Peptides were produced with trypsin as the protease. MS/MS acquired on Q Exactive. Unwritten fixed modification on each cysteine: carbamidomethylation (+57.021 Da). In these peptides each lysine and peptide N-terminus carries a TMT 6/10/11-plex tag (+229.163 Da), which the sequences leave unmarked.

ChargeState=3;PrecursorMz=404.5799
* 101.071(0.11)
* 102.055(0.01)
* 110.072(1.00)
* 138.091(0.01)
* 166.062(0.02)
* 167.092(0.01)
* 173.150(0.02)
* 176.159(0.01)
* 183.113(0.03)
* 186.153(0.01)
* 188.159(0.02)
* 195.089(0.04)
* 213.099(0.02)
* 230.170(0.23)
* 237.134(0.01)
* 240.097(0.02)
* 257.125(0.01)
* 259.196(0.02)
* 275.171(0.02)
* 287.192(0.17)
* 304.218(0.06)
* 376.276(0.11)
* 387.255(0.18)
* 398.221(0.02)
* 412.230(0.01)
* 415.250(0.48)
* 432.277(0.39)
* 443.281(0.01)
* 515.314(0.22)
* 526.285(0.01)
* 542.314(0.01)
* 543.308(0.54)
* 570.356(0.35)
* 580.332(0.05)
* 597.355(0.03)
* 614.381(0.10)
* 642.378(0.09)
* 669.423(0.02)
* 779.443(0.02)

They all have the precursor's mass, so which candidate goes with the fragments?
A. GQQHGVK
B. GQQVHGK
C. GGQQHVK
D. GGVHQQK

Select B (GQQVHGK). Matched ions (b and y): 5 for A, 8 for B, 2 for C and 4 for D.

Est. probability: 99%
Interpreted peaks: [(110.072, "Imm-H"), (543.308, "b3"), (415.250, "b2"), (570.356, "y3"), (230.170, "whole tag"), (515.314, "a3"), (387.255, "a2"), (287.192, "b1"), (376.276, "y1"), (101.071, "Imm-Q"), (614.381, "a4"), (642.378, "b4"), (195.089, "int. HG"), (398.221, "b2-NH3"), (259.196, "a1"), (669.423, "y4"), (779.443, "b5"), (167.092, "int. HG-CO"), (526.285, "b3-NH3"), (237.134, "int. VH"), (257.125, "int. QQ")]